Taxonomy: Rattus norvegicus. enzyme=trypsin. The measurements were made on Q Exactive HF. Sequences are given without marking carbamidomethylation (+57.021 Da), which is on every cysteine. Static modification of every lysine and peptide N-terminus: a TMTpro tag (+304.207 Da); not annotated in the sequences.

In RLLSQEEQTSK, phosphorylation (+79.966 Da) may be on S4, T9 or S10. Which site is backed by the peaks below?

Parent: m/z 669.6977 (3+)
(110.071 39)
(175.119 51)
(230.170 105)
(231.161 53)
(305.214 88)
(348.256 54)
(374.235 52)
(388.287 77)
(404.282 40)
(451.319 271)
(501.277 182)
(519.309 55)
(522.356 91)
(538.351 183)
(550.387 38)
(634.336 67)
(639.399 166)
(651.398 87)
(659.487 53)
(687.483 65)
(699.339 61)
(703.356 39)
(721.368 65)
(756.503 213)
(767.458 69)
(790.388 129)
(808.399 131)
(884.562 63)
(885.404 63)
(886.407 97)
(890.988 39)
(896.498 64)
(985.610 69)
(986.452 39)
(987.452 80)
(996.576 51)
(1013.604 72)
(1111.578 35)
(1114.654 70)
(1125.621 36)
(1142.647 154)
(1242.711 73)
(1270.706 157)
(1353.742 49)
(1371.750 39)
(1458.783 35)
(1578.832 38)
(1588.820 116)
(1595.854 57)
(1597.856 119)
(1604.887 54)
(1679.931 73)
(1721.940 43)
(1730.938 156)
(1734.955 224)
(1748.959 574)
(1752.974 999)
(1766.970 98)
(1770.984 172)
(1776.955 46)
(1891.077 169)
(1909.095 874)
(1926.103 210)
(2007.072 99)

Agreement with y3 at 639.399, y4 at 767.458 and y5 at 896.498 is found for S4 but not for T9. Ion evidence (y2 at 538.351, y3 at 639.399 and y4 at 767.458) fits S4, not S10. Result: site S4, RLLS(ph)QEEQTSK.

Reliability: 99%
Explained peaks:
451.319	y1
756.503	b4-H3PO4
538.351	y2
639.399	y3
1270.706	b8-H3PO4
1142.647	b7-H3PO4
2007.072	precursor
305.214	cleaved tag
1013.604	b6-H3PO4
767.458	y4
687.483	b3
896.498	y5
884.562	b5-H3PO4
659.487	a3
231.161	b1²⁺
1371.750	b9-H3PO4
1111.578	b6
1458.783	b10-H3PO4